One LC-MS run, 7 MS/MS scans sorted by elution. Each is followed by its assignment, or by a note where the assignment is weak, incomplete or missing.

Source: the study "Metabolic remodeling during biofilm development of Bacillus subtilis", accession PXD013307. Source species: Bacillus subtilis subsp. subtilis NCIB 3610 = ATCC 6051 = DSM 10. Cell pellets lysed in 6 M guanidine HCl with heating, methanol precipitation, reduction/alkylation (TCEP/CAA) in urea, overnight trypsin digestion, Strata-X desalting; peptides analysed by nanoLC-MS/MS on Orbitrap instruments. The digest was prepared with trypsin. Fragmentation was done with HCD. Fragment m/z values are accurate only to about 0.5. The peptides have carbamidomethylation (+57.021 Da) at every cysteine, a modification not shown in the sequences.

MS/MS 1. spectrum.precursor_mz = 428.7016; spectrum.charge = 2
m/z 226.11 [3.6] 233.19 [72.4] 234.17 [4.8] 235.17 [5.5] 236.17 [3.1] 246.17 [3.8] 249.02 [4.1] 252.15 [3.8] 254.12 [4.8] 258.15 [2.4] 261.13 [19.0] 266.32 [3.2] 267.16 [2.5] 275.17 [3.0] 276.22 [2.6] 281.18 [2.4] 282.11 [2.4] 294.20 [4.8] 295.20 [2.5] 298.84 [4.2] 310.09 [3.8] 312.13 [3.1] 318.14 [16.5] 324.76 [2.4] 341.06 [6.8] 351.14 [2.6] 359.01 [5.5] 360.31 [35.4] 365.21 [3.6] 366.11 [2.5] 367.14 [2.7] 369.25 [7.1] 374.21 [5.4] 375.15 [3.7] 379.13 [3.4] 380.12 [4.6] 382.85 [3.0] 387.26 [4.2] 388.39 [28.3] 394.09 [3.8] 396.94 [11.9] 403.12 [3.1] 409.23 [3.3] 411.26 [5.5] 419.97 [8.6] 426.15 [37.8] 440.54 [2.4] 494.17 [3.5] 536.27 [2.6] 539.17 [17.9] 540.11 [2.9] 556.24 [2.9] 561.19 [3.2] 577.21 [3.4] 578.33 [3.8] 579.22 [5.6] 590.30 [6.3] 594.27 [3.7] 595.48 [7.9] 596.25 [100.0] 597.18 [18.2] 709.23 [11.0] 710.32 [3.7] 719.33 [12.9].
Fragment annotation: no ion series assigned
Top candidate: no peptide assigned

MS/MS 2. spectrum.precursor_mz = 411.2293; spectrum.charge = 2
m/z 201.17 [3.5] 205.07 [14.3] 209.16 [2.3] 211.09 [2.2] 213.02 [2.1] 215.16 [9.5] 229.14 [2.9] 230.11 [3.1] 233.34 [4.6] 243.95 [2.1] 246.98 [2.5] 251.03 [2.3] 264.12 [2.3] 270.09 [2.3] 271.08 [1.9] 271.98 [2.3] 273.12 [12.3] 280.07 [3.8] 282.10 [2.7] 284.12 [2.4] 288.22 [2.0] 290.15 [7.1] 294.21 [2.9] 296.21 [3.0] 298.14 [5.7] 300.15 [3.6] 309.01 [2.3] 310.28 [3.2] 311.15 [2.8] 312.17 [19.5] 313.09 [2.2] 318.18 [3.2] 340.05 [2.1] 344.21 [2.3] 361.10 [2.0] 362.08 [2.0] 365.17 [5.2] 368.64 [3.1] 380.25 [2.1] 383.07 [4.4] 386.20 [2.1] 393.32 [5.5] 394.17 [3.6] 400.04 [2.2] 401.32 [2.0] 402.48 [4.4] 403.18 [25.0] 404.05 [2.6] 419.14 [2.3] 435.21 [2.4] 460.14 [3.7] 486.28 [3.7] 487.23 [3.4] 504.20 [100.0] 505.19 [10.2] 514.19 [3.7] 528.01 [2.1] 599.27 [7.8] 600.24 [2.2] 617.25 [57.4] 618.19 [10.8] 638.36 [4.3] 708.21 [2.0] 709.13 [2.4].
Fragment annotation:
y4 504.20
y5 617.25
y3 403.18
b2 205.07
y2-NH3 273.12
y5 13C 618.19
y4 13C 505.19
y5-H2O 599.27
b3-H2O 300.15
b3 318.18
y3 13C 404.05
b4 419.14
y3-NH3 386.20
Top candidate: GFITIDR
Probability correct: 0.95
Alternative assignments: none close
Molecular formula: C37H60N10O11
Share of listed intensity explained: 59%
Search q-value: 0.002

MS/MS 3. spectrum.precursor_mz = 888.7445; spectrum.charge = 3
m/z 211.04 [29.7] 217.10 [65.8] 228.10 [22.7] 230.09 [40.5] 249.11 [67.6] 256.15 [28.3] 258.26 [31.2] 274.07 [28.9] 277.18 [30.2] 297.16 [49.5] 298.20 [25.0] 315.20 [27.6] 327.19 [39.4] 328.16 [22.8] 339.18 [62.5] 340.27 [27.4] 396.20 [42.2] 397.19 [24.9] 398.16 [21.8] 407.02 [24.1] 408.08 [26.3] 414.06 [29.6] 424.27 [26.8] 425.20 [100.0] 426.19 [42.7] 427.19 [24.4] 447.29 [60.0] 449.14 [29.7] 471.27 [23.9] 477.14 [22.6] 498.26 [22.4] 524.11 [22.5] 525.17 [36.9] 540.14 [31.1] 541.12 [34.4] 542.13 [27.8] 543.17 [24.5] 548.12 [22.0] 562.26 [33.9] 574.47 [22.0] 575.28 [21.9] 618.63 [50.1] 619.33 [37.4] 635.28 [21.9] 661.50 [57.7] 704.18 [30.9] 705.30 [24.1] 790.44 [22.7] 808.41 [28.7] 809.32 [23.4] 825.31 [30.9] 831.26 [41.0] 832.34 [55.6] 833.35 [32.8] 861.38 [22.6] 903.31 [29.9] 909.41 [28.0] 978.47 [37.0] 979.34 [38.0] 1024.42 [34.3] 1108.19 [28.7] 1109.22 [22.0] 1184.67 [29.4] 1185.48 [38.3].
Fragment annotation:
a2 249.11
y4 447.29
y6 661.50
y16 2+ 832.34
a3 396.20
y9 1024.42
y5 562.26
y13 2+ 704.18
b2 277.18
y7 808.41
y8 909.41
b3 424.27
y7-H2O 790.44
Top candidate: LYM[Oxidation]SVDM[Oxidation]EGISGLPDDTFVDSGKR
Probability correct: 0.90
Alternative assignments: none close
Molecular formula: C113H178N28O42S2
Share of listed intensity explained: 24%
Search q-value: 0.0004

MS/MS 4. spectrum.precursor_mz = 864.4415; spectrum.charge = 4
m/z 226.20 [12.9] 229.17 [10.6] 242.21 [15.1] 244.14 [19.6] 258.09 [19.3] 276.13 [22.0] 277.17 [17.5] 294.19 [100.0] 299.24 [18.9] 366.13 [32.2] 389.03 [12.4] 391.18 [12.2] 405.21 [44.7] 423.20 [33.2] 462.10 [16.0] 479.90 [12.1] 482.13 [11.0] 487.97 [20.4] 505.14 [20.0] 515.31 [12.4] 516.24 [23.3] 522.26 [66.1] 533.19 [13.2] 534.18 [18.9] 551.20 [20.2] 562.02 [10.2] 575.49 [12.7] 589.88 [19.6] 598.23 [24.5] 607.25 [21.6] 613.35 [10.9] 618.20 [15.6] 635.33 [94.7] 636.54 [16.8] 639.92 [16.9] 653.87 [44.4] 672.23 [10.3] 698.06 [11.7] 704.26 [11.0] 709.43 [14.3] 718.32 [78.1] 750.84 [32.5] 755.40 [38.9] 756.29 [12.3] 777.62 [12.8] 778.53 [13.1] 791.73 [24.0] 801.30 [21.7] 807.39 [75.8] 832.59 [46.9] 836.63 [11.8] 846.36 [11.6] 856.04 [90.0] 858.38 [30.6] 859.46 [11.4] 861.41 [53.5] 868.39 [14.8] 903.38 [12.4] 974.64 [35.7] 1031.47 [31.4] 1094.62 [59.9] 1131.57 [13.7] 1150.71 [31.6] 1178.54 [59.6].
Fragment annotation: no ion series assigned
Top candidate: unknown

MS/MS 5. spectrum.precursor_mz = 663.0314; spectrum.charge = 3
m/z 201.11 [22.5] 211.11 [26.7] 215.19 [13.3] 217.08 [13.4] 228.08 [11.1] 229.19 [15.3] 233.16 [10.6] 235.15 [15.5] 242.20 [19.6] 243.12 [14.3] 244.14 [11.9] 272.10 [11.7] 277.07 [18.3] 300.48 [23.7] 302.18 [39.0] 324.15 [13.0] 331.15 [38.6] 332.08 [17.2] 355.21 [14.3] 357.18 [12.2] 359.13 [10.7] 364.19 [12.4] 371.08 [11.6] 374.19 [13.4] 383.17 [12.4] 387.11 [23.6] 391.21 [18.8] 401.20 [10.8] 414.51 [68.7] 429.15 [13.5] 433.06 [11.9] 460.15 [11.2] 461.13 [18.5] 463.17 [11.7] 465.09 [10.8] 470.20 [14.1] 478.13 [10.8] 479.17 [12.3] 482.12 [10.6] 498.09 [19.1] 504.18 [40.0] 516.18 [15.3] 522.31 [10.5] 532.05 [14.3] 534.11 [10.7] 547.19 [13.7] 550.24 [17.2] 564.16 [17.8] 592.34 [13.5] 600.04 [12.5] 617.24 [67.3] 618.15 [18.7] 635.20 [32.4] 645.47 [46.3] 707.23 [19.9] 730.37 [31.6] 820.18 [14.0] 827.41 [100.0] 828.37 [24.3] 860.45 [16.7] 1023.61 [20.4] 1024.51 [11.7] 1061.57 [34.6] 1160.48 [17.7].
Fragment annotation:
y7 827.41
y7 2+ 414.51
y5 617.24
y4 504.18
b9 1061.57
y6 730.37
y7 13C 828.37
b2 242.20
y3 391.21
y5 13C 618.15
b10 1160.48
b3 355.21
y2-H2O 272.10
b9-H2O 2+ or b5-NH3 522.31
Top candidate: LKLPSDEYDVPLLITDR
Probability correct: 0.95
Alternative assignments: none close
Molecular formula: C90H147N21O29
Share of listed intensity explained: 36%
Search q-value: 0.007

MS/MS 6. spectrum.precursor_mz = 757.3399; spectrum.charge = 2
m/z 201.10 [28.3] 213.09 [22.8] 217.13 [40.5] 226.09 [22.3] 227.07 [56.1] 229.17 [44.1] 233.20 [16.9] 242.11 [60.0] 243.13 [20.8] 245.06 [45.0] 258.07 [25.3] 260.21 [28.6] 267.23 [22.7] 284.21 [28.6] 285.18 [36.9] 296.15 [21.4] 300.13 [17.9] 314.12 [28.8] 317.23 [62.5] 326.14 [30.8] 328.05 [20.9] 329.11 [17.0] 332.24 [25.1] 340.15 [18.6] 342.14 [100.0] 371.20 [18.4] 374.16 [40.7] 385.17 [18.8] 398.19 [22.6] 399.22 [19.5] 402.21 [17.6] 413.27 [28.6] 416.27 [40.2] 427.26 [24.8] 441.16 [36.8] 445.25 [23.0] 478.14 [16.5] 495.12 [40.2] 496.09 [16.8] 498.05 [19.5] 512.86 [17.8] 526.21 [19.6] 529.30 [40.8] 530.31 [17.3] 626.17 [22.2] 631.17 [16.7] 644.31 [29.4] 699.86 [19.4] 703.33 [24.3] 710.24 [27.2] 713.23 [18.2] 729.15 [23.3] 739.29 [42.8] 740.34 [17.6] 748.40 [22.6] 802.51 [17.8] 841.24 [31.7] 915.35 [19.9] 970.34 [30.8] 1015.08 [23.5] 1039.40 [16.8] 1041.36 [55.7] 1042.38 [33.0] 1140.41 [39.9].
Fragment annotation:
b2-H2O 227.07
y8 1041.36
b2 245.06
b3 374.16
a2 217.13
y9 1140.41
y8 13C 1042.38
y6 841.24
y7 970.34
y5 710.24
a4 445.25
p-H2O 2+ 748.40
b5-H2O 526.21
Top candidate: FPEVAEMMCMIR
Probability correct: 0.90
Alternative assignments: none close
Molecular formula: C64H104N16O18S4
Share of listed intensity explained: 25%
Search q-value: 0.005

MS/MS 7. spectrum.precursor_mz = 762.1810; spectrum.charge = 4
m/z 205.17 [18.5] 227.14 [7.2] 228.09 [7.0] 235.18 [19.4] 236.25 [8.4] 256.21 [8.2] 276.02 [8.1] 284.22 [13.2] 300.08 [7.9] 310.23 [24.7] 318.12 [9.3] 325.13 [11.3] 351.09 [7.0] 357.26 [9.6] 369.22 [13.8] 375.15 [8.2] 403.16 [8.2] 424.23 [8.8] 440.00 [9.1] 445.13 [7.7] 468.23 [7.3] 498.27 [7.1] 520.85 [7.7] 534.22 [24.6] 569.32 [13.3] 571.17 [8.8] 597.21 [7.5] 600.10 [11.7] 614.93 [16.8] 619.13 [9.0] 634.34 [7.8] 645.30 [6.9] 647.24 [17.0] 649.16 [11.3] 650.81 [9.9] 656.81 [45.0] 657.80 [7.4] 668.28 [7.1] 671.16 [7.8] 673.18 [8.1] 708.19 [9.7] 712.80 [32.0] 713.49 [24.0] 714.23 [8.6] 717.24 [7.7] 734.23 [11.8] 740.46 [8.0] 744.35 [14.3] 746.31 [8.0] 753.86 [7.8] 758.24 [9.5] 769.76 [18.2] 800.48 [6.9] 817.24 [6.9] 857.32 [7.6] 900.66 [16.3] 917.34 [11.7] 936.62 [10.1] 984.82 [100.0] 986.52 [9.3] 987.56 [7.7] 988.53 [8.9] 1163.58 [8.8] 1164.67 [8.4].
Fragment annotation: no ion series assigned
Top candidate: none found